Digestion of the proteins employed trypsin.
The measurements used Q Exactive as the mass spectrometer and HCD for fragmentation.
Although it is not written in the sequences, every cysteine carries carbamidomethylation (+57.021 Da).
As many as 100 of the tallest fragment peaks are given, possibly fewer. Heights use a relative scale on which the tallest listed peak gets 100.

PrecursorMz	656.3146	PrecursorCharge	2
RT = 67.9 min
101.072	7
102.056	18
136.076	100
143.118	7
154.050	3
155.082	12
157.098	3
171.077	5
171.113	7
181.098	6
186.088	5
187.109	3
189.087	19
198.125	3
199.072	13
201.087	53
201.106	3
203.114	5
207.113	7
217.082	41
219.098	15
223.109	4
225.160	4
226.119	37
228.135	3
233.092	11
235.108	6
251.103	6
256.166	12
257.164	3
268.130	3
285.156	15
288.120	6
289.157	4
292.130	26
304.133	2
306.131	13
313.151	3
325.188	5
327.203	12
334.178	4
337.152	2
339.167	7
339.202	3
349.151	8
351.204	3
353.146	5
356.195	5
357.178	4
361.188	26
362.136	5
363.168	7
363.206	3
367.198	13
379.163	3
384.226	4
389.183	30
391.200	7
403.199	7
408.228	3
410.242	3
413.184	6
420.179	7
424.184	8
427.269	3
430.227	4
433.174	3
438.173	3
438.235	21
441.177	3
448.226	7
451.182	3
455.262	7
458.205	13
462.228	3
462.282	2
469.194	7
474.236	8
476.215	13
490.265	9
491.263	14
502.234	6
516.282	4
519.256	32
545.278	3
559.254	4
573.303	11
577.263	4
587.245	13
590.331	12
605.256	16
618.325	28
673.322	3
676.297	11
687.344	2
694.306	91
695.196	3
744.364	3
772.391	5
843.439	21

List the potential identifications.
VAYQGVPGAYSEA (high)

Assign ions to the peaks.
[(101.072, "immonium Q"), (102.056, "immonium E"), (136.076, "immonium Y"), (143.118, "a2"), (171.113, "b2"), (201.087, "y2-H2O"), (219.098, "y2"), (226.119, "internal PGA"), (285.156, "internal QGV"), (288.120, "y3-H2O"), (292.130, "internal GAY"), (306.131, "y3"), (325.188, "internal VPGA"), (334.178, "b3"), (349.151, "internal YQG"), (363.168, "internal AYQ"), (379.163, "internal GAYS"), (389.183, "internal PGAY"), (451.182, "y4-H2O"), (469.194, "y4"), (476.215, "internal PGAYS"), (491.263, "a5"), (502.234, "b5-NH3"), (519.256, "b5"), (590.331, "a6"), (605.256, "internal PGAYSE"), (618.325, "b6"), (676.297, "y7-H2O"), (694.306, "y7"), (843.439, "b9")]

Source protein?
arogenate dehydratase (AXG93_868s1220, A0A176VK31), residues 150 to 162; the same sequence is also encoded elsewhere (other genes: 3).

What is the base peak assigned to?
m/z 136.076 is labelled immonium Y, which refers to the immonium ion of tyrosine.

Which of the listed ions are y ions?
y2, y3, y4 and y7.

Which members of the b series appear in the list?
b2, b3, b5, b6 and b9.